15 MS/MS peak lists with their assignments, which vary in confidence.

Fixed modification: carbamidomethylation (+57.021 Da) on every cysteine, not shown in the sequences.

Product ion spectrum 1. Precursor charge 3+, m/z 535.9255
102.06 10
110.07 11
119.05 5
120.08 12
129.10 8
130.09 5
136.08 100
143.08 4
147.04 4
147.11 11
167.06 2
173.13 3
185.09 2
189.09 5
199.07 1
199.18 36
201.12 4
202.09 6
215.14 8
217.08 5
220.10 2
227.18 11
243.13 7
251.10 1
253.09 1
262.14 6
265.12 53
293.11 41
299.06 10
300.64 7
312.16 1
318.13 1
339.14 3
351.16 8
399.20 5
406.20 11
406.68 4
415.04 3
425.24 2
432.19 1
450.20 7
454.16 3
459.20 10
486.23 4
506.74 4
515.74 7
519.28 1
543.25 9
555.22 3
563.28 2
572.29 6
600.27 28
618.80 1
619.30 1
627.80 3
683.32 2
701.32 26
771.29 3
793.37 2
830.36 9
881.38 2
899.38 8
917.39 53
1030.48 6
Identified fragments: {"imm E": 102.06, "imm H": 110.07, "y1-H2O": 129.10, "y1-NH3": 130.09, "imm Y": 136.08, "y1": 147.11, "internal-IS-CO": 173.13, "internal-SE-CO": 189.09, "internal-SE-H2O": 199.07, "internal-LI-CO": 199.18, "internal-IS": 201.12, "internal-EL-CO": 215.14, "internal-SE": 217.08, "internal-LI": 227.18, "internal-EL": 243.13, "internal-HD": 253.09, "y2": 262.14, "internal-YE-CO": 265.12, "internal-YE": 293.11, "y6 2+": 300.64, "internal-SET": 318.13, "internal-GGSH": 339.14, "y7 2+": 351.16, "y3": 399.20, "internal-YEL": 406.20, "y8-H2O 2+": 406.68, "y9-H2O 2+": 450.20, "y9 2+": 459.20, "y4": 486.23, "y10-H2O 2+": 506.74, "y10 2+": 515.74, "internal-YELI": 519.28, "y5": 543.25, "y11-H2O 2+": 563.28, "y11 2+": 572.29, "y6": 600.27, "y12-H2O 2+": 627.80, "y7-H2O": 683.32, "y7": 701.32, "y8": 830.36, "y9-H2O": 899.38, "y9": 917.39, "y10": 1030.48}
Plausible peptides:
#1 (ac)-KYELISETGGSHDK (medium)
#2 K(ac)YELISETGGSHDK (very low)
The fragments leave the site open.

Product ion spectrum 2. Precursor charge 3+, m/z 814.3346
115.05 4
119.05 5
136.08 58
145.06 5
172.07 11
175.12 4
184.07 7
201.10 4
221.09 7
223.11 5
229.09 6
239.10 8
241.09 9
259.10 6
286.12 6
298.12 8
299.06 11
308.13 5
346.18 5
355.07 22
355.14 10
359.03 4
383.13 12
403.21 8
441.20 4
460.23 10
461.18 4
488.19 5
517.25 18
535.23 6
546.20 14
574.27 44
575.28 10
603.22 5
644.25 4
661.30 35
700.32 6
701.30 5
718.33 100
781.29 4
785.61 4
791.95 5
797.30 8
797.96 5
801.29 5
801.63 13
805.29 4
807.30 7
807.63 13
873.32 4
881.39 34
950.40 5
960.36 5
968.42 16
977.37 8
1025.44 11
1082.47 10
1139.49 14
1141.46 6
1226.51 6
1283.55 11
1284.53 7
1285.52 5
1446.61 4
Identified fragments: {"b2": 115.05, "imm Y": 136.08, "internal-GS": 145.06, "b3": 172.07, "a4": 201.10, "internal-GY": 221.09, "b4": 229.09, "internal-GSGG": 259.10, "b5": 286.12, "internal-YGS": 308.13, "y4": 346.18, "y5": 403.21, "y6": 460.23, "b7-H2O": 488.19, "y7": 517.25, "y8": 574.27, "y10-H2O": 700.32, "y10-NH3": 701.30, "y10": 718.33, "y13": 1025.44, "y14": 1082.47, "y15": 1139.49, "y17": 1283.55}
Plausible peptides:
#1 GGGGGGYGSGGSSYGSGGGSYGSGGGGGGGRG (medium)
#2 GGGGGGYGSGGSSYGSGGGSGYSGGGGGGGRG (very low)
Two adjacent residues could be the other way round.

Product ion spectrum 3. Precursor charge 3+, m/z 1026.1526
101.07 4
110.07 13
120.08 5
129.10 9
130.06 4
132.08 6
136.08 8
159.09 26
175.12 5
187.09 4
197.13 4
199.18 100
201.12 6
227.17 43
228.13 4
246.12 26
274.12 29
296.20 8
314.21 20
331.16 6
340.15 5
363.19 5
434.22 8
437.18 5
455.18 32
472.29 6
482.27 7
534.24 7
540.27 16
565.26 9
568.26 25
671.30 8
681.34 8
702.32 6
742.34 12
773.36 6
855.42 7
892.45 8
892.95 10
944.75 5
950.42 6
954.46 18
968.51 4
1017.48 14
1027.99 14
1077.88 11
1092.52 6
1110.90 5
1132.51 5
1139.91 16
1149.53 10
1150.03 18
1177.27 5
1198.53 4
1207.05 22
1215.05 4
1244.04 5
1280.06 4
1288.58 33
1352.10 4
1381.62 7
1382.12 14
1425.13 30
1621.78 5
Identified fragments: {"imm H": 110.07, "imm F": 120.08, "imm Y": 136.08, "imm W": 159.09, "a2": 199.18, "internal-IS": 201.12, "b2": 227.17, "internal-SW-CO": 246.12, "internal-SW": 274.12, "b3-H2O": 296.20, "b3": 314.21, "y3": 363.19, "y4": 434.22, "internal-SWY": 437.18, "b4-H2O": 482.27, "y5": 565.26, "y6": 702.32, "y7": 773.36, "y24 3+": 950.42, "y17 2+": 954.46, "y9": 1017.48, "y18 2+": 1027.99, "y19 2+": 1092.52, "y10": 1132.51, "y20 2+": 1149.53, "y20 2+ 13C": 1150.03, "y21-NH3 2+": 1198.53, "y21 2+": 1207.05, "y22-NH3 2+": 1280.06, "y22 2+": 1288.58, "y23 2+": 1381.62, "y23 2+ 13C": 1382.12, "y24 2+": 1425.13}
Plausible peptides:
#1 LISWYDNEFGYSNRVVDLMAHMASKE at M+1 (fairly high)
Mods: none
Backbone bonds with an ion: 15 of 25

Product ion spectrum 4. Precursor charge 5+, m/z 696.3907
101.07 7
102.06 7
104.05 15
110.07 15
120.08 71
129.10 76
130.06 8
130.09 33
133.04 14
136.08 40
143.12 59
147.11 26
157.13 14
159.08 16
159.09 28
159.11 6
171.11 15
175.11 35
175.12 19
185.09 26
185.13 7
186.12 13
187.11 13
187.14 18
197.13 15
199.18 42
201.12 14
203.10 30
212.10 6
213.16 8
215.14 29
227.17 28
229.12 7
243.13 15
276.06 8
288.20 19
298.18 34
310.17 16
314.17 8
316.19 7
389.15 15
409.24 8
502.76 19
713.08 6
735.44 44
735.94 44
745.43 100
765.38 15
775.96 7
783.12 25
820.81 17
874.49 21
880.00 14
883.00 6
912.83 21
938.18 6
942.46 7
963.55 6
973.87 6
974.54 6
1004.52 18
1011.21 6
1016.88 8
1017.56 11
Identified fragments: {"imm Q": 101.07, "imm E": 102.06, "y1-H2O": 129.10, "y1-NH3": 130.09, "imm C(cam)": 133.04, "imm Y": 136.08, "y1": 147.11, "a2": 175.11, "b2-H2O": 185.09, "b2": 203.10, "b3-H2O": 298.18, "y2": 310.17, "internal-LEA": 314.17, "b3": 316.19, "internal-LDC": 389.15, "y3": 409.24, "y18 3+": 713.08, "y12 2+": 735.44, "y12 2+ 13C": 735.94, "y19 3+": 745.43, "y20 3+": 783.12, "y21 3+": 820.81, "y15-H2O 2+": 883.00, "y25 3+": 973.87, "b18 2+": 1004.52, "y26 3+": 1016.88}
Plausible peptides:
#1 TTLLEALDCILPPTRPTDKPLRLPLQDVYK at M+1 (fairly high)
Mods: only the fixed ones
Backbone bonds with an ion: 12 of 29

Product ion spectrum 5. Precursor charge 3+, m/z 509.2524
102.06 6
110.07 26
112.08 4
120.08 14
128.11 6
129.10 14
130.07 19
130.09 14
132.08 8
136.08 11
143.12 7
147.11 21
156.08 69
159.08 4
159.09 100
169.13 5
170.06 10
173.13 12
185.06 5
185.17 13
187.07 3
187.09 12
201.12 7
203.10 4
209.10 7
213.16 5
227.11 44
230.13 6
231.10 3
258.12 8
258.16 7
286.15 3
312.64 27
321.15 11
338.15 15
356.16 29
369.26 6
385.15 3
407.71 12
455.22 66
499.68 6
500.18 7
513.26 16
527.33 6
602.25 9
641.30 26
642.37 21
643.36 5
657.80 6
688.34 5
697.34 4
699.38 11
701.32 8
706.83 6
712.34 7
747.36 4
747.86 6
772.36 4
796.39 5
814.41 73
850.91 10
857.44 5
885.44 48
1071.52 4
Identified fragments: {"imm E": 102.06, "imm H": 110.07, "y1": 156.08, "imm W": 159.09, "a2": 185.17, "internal-DA": 187.07, "y2-H2O": 209.10, "b2": 213.16, "y2": 227.11, "internal-AW-CO": 230.13, "internal-AW": 258.12, "internal-WV-CO": 258.16, "internal-WV": 286.15, "y5 2+": 321.15, "y3-H2O": 338.15, "y3": 356.16, "b3": 369.26, "b8 2+": 407.71, "y4": 455.22, "b5": 527.33, "y5": 641.30, "b7": 699.38, "y13 2+": 706.83, "y6": 712.34, "b8-H2O": 796.39, "b8": 814.41, "b9": 885.44, "b10": 1071.52}
Plausible peptides:
#1 IVRASN(deam)GDAWVEAH (high)
Mods: deamidation on N6
Precursor mass error: +2.1 ppm
Backbone bonds with an ion: 11 of 13

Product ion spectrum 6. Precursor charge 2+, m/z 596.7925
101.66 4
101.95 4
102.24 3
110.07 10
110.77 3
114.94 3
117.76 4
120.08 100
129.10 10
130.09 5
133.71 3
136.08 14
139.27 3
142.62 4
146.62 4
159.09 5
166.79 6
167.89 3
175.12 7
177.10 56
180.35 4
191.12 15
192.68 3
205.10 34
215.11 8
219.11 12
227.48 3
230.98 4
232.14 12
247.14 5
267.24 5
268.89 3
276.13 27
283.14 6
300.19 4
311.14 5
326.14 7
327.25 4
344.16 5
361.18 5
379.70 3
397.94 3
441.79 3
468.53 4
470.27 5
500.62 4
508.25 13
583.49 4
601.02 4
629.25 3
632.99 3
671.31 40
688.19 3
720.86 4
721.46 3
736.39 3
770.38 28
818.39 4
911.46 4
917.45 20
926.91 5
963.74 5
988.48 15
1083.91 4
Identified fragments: {"imm F": 120.08, "imm Y": 136.08, "a2": 177.10, "internal-FA-CO": 191.12, "b2": 205.10, "internal-FA": 219.11, "b3": 276.13, "y3": 361.18, "y4": 508.25, "y5": 671.31, "y6": 770.38, "y7": 917.45, "y8": 988.48}
Plausible peptides:
#1 GFAFVYFENV (medium)

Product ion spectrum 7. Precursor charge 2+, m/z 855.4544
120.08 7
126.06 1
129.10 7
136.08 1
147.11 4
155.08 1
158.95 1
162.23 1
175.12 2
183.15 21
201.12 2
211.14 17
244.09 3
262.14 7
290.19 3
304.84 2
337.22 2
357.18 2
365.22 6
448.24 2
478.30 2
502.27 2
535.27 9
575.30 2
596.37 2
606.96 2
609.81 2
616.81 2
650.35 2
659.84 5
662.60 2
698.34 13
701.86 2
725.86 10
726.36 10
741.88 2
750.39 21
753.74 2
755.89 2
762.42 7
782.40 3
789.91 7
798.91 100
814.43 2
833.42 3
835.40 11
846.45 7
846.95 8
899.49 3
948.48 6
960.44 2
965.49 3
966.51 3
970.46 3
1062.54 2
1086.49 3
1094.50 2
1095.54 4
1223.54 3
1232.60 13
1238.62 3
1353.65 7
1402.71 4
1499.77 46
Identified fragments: {"imm F": 120.08, "y1-H2O": 129.10, "imm Y": 136.08, "y1": 147.11, "internal-PG": 155.08, "a2": 183.15, "b2": 211.14, "y2": 262.14, "b3-H2O": 290.19, "a4": 337.22, "b4": 365.22, "y4": 448.24, "b5": 478.30, "y5": 535.27, "y10 2+": 616.81, "y6": 698.34, "y12 2+": 701.86, "y13-NH3 2+": 741.88, "y13 2+": 750.39, "b7": 762.42, "b14 2+": 782.40, "y14-H2O 2+": 789.91, "y14 2+": 798.91, "y7": 835.40, "precursor-H2O 2+": 846.45, "precursor-H2O 2+ 13C": 846.95, "y8": 948.48, "y9": 1095.54, "y10": 1232.60, "y12": 1402.71, "y13": 1499.77}
Plausible peptides:
#1 IPPGIHFLHYSSVDK (high)
Mods: none
Precursor mass error: +0.3 ppm
Backbone bonds with an ion: 13 of 14

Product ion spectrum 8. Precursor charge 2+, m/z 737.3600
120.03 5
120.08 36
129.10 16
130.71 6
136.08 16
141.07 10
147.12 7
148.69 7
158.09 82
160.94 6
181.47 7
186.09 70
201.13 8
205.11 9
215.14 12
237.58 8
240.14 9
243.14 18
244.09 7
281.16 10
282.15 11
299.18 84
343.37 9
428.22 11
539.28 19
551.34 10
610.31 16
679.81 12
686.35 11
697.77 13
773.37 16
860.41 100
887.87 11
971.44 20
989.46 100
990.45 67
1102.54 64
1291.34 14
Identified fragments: {"imm F": 120.08, "y1-H2O": 129.10, "imm Y": 136.08, "y1": 147.12, "y4": 539.28, "y5": 610.31, "y6": 773.37, "y7": 860.41, "y8-H2O": 971.44, "y8": 989.46, "y9": 1102.54}
Plausible peptides:
#1 (ac)-KNSLESYAFNMK (high)
Mods: acetylation on the N-terminus
Precursor mass error: +5.8 ppm
Backbone bonds with an ion: 7 of 11

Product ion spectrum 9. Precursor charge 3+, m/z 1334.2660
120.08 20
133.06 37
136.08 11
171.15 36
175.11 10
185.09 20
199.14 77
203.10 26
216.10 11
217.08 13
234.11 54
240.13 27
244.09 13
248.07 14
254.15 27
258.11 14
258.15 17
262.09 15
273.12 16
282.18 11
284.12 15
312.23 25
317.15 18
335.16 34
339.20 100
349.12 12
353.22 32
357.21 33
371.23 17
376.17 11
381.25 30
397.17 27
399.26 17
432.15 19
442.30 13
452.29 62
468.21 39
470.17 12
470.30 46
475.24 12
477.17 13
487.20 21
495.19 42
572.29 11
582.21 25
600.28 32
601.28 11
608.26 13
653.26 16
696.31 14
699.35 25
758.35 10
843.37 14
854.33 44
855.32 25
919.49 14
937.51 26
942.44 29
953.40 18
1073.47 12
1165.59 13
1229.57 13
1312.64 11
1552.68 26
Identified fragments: {"imm F": 120.08, "y1": 133.06, "imm Y": 136.08, "a2": 171.15, "internal-TT-CO": 175.11, "internal-PS": 185.09, "b2": 199.14, "internal-TT": 203.10, "y2-H2O": 216.10, "y2-NH3": 217.08, "y2": 234.11, "internal-NE": 244.09, "internal-SC": 248.07, "internal-CT": 262.09, "internal-SNA": 273.12, "internal-PDA": 284.12, "b3": 312.23, "y3-H2O": 317.15, "y3": 335.16, "internal-SCT": 349.12, "internal-VISA": 371.23, "internal-PMF": 376.17, "b4-H2O": 381.25, "internal-PSPD": 397.17, "b4": 399.26, "a5": 442.30, "b5-H2O": 452.29, "internal-PSPDA": 468.21, "b5": 470.30, "internal-PMFV": 475.24, "y4-H2O": 477.17, "internal-PGSMN": 487.20, "y4": 495.19, "internal-PGSMNI": 600.28, "y6": 653.26, "y8": 854.33, "b10-H2O": 919.49, "b10": 937.51, "y9": 953.40, "b12": 1165.59, "y15": 1552.68}
Plausible peptides:
#1 VVISAPSPDAPMFVMGVNENDYNPGSMNIVSNASCTTN at M+1 (medium)
#2 VVISAPSPDAPMFVMGVN(deam)ENDYNPGSMNIVSNASCTTN (very low)
#3 VVISAPSPDAPMFVMGVNEN(deam)DYNPGSMNIVSNASCTTN (very low)
#4 VVISAPSPDAPMFVMGVNENDYN(deam)PGSMNIVSNASCTTN (very low)

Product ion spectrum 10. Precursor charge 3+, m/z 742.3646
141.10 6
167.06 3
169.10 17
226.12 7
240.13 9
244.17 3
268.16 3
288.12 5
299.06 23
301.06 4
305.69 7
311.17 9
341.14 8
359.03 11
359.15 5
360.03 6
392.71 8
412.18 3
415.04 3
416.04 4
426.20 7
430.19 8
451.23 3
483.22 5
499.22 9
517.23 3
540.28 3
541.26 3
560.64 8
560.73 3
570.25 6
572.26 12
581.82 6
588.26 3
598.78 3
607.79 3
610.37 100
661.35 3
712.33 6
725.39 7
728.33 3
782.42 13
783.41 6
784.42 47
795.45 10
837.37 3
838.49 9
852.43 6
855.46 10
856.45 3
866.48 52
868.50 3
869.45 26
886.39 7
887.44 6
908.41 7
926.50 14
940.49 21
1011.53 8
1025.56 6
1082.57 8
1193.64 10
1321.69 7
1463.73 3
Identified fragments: {"internal-AP-CO": 141.10, "internal-AP": 169.10, "internal-GPA": 226.12, "internal-APA": 240.13, "b3": 288.12, "y6 2+": 305.69, "internal-APAA": 311.17, "b4-H2O": 341.14, "b4": 359.15, "b5-H2O": 412.18, "b5": 430.19, "b6-H2O": 499.22, "b6": 517.23, "b7-H2O": 570.25, "b7": 588.26, "y6": 610.37, "y15 2+": 661.35, "y7": 725.39, "b9-H2O": 728.33, "y8": 782.42, "y9-NH3": 852.43, "y9": 869.45, "b11-H2O": 886.39, "y10": 940.49, "y11": 1011.53, "y12": 1082.57, "y15": 1321.69}
Plausible peptides:
#1 ADTAASASASAPAAAAASGDPGPALR (high)
Mods: none
Precursor mass error: -0.0 ppm
Backbone bonds with an ion: 13 of 25

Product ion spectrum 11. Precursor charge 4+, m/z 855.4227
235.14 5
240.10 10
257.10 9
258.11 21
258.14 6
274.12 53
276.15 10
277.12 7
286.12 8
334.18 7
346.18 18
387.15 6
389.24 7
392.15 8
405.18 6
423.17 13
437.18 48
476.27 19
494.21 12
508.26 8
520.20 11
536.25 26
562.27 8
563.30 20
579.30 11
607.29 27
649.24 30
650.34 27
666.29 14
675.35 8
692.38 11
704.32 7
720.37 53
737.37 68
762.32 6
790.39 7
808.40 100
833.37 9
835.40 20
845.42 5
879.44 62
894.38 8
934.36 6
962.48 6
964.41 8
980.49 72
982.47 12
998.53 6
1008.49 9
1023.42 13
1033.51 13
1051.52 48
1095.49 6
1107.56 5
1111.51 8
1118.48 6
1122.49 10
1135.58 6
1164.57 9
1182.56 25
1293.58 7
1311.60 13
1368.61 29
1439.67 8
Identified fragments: {"internal-EQ-H2O": 240.10, "internal-EQ": 258.11, "y2-H2O": 258.14, "internal-LC": 274.12, "y2": 276.15, "internal-FE": 277.12, "internal-YVA": 334.18, "internal-EQE": 387.15, "y3": 389.24, "internal-DFE": 392.15, "internal-FEQ": 405.18, "internal-CYV": 423.17, "internal-LCY": 437.18, "y4": 476.27, "internal-CYVA": 494.21, "internal-DFEQ": 520.20, "internal-LCYV": 536.25, "y5": 563.30, "y6": 650.34, "y7": 737.37, "y8-H2O": 790.39, "y8": 808.40, "y9": 879.44, "y10-H2O": 962.48, "y10": 980.49, "y11-H2O": 1033.51, "y11": 1051.52, "y12": 1182.56, "y13": 1311.60, "y14": 1439.67}
Plausible peptides:
#1 VRDIKEKLCYVALDFEQEMATAASSSSLEK (fairly high)
Mods: only the fixed ones
Precursor mass error: -5.2 ppm
Backbone bonds with an ion: 13 of 29

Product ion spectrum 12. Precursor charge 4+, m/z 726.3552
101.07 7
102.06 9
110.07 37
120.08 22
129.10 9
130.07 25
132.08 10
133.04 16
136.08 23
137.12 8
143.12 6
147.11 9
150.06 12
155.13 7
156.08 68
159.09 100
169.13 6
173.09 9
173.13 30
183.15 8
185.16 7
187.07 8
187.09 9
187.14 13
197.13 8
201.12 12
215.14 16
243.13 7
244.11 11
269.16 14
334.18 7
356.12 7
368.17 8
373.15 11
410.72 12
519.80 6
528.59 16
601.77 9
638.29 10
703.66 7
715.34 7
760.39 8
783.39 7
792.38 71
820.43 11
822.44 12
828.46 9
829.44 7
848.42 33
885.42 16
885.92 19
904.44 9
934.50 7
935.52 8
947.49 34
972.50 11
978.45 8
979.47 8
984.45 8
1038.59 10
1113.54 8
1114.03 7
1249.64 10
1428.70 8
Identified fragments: {"imm Q": 101.07, "imm E": 102.06, "imm H": 110.07, "imm F": 120.08, "imm Y": 136.08, "y1": 156.08, "imm W": 159.09, "internal-GE": 187.07, "internal-WG": 244.11, "y2": 269.16, "b7 2+": 368.17, "internal-WGE": 373.15, "y6 2+": 410.72, "y14 3+": 528.59, "b6": 638.29, "y14 2+": 792.38, "y6": 820.43, "b8": 848.42, "y16 2+": 885.42, "y16 2+ 13C": 885.92, "b9": 947.49, "y17 2+": 978.45}
Plausible peptides:
#1 VDHQTGPIVWGEPGTN(deam)GQHAFYQLIH (medium)
#2 VDHQTGPIVWGEPGTNGQ(deam)HAFYQLIH (very low)
The fragments leave the site open.

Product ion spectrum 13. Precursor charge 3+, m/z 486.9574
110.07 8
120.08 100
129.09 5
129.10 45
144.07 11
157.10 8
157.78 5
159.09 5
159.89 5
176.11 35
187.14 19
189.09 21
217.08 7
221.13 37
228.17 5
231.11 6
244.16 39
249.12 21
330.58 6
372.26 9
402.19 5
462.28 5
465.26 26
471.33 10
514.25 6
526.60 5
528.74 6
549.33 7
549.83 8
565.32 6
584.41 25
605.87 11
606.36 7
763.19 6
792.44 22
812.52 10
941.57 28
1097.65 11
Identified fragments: {"imm F": 120.08, "y1-H2O": 129.10, "internal-GV": 157.10, "a2": 221.13, "internal-VK": 228.17, "b2-H2O": 231.11, "y2": 244.16, "b2": 249.12, "y3": 372.26, "y8-H2O 2+": 462.28, "y4": 471.33, "y10 2+": 549.33, "y10 2+ 13C": 549.83, "y5": 584.41, "y11 2+": 605.87, "y7": 812.52, "y8": 941.57, "y10": 1097.65}
Plausible peptides:
#1 FTLGVEDILVKPK (high)
Mods: none
Precursor mass error: +0.7 ppm
Backbone bonds with an ion: 8 of 12

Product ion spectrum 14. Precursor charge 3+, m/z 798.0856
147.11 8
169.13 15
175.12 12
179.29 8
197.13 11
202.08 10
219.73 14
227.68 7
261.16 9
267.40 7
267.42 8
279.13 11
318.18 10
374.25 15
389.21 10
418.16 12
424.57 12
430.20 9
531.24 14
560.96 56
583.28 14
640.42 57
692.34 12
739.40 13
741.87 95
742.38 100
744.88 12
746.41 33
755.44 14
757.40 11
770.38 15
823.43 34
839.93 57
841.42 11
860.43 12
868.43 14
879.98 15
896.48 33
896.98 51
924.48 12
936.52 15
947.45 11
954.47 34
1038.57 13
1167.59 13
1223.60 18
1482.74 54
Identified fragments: {"y1": 147.11, "internal-GGS": 202.08, "y2": 261.16, "y3": 318.18, "y4": 389.21, "b6-NH3": 583.28, "y15 2+": 741.87, "y15 2+ 13C": 742.38, "y17 2+": 839.93, "y18 2+": 896.48, "y18 2+ 13C": 896.98, "y10": 954.47, "y12": 1167.59, "y15": 1482.74}
Plausible peptides:
#1 GNSEVILPVPAFNVINGGSHAGNK at M+1 (fairly high)
Mods: none
Backbone bonds with an ion: 9 of 23

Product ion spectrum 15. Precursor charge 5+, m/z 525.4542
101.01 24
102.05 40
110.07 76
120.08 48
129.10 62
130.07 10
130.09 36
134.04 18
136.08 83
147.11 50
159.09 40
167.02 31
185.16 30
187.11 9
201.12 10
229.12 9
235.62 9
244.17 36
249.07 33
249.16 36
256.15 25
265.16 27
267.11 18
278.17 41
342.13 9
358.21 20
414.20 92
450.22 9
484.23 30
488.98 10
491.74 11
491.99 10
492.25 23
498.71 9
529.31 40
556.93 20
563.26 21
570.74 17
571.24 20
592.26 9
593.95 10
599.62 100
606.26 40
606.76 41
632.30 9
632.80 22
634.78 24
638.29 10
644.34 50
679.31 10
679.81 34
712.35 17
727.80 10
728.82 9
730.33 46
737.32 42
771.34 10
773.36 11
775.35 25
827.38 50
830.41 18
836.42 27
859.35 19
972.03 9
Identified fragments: {"imm E": 102.05, "y1-H2O": 129.10, "y1-NH3": 130.09, "y1": 147.11, "imm W": 159.09, "b4 2+": 235.62, "y2": 244.17, "y4-H2O 2+": 256.15, "y4 2+": 265.16, "internal-EDP": 342.13, "b7 2+": 414.20, "y4": 529.31, "y14 3+": 599.62, "y5": 644.34, "b6": 712.35, "b7": 827.38, "y6": 830.41}
Plausible peptides:
#1 PSREIEDPEDRKPEDWDERPK (fairly high)
Mods: none
Precursor mass error: +1.4 ppm
Backbone bonds with an ion: 8 of 20

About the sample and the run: Organism: Homo sapiens. Ion dissociation was performed by HCD.